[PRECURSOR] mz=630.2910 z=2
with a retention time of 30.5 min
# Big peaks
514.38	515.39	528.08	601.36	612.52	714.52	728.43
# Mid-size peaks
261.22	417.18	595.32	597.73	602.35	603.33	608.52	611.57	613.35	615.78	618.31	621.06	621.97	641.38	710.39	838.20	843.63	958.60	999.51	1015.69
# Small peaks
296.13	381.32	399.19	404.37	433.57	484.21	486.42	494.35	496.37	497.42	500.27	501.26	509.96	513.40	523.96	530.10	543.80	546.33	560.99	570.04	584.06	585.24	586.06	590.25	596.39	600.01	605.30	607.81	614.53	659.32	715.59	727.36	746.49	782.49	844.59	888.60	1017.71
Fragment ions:
m/z 261.22: y(2) +NK
m/z 514.38: y(5) +PGV
m/z 601.36: y(6) +S
m/z 714.52: y(7) +L
m/z 843.63: y(8) +E
m/z 958.60: y(9) +D
m/z 1015.69: y(10) +G
m/z 417.18: b(4)
m/z 546.33: b(5) +E
m/z 659.32: b(6) +L
m/z 746.49: b(7) +S
m/z 999.51: b(10) +PGV
m/z 496.37: y(5)-H2O
m/z 497.42: y(5)-NH3
m/z 399.19: b(4)-H2O
m/z 641.38: b(6)-H2O
m/z 728.43: b(7)-H2O
m/z 621.06: precursor-H2O++
m/z 602.35: y(6) M+1
m/z 715.59: y(7) M+1
m/z 844.59: y(8) M+1
Assignment: EN[+0.9840]GDELSPGVNK (98%)
Mods: deamidation on N2 | Molecular formula: C51H82N14O23 | From protein: DNA-directed RNA polymerase subunit beta (rpoB, A0A1M5ZRY5) | Location: 918-929 | Stretches of unproven order: E1-N2, P8-V10, N11-K12

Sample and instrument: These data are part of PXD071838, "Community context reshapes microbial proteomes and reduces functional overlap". Digest: trypsin. Dissociation method: CID. Fragment m/z values are accurate only to about 0.5.